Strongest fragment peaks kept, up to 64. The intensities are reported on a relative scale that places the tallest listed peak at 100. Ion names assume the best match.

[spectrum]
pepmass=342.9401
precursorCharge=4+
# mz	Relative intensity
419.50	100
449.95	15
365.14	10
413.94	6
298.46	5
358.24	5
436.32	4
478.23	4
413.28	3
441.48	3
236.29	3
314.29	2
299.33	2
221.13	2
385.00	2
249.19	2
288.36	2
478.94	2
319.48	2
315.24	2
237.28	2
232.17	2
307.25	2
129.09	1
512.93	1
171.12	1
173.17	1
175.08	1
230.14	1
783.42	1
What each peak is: 449.95 -> y8++, 236.29 -> b3++ +(+57.02)-IYH
Candidate sequences:
1) (+57.02)-IYHPNVDKLGR, speculative
2) IYH(+57.02)PNVDKLGR, speculative
3) IYHPNVD(+57.02)KLGR, speculative
Too few site-determining ions to place the modification firmly.
Measured neutral mass: 1367.731 Da

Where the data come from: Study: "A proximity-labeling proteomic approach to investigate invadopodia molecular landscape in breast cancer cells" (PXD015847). Organism of origin: Homo sapiens. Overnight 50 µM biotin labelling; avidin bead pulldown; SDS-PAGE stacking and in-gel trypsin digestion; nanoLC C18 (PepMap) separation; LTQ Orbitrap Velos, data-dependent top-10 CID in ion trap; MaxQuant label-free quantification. Conditions of this sample: strain: MDA-MB-231; material: cells; extract: avidin pulldown of biotinylated proteins. Cleavage enzyme: trypsin. The mass spectrometer was LTQ Orbitrap Velos. Fragment masses are of low resolution, good to about 0.5 m/z.